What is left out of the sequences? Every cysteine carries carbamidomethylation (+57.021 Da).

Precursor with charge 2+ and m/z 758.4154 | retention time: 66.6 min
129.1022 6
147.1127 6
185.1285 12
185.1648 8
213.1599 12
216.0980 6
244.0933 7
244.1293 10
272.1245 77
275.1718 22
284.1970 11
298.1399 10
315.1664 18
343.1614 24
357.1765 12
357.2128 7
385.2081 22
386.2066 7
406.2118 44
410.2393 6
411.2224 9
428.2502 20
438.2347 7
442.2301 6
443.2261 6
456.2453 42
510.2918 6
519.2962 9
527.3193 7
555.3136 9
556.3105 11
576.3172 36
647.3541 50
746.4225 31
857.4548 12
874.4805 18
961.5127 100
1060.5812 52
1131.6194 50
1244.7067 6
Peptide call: GDVLAVSQVAGIMGAK
How sure: 0.99
Alternative assignments: none close
PTMs: none
Elemental formula: C65H114N18O21S
Monoisotopic mass: 1514.8127 Da
Mass error: +2.4 ppm
Protein: Cyclic pyranopterin monophosphate synthase (moaC, A0A857DKI8)
Species: Dehalobacter restrictus
Neutral mass: 1514.816 Da
Order not fixed by the main ion series: G1-V3, G14-A15
Fragment annotation: y1-H2O at 129.10, y1 at 147.11, internal LA at 185.13, internal VL-CO at 185.16, internal VL at 213.16, internal SQ at 216.10, a3 at 244.13, b3 at 272.12, y3 at 275.17, internal VLA at 284.20, internal VSQ at 315.17, a4 at 357.21, b4 at 385.21, internal AVSQ at 386.21, y4 at 406.21, a5 at 428.25, b5-H2O at 438.23, b5 at 456.25, y5 at 519.30, a6 at 527.32, b6 at 555.31, y6 at 576.32, y7 at 647.35, y8 at 746.42, y9-NH3 at 857.45, y9 at 874.48, y10 at 961.51, y11 at 1060.58, y12 at 1131.62, y13 at 1244.71

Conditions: The sample under study is from Dehalobacter restrictus. Digested with trypsin. Instrument used: Orbitrap Exploris 480. Fragmentation used: HCD.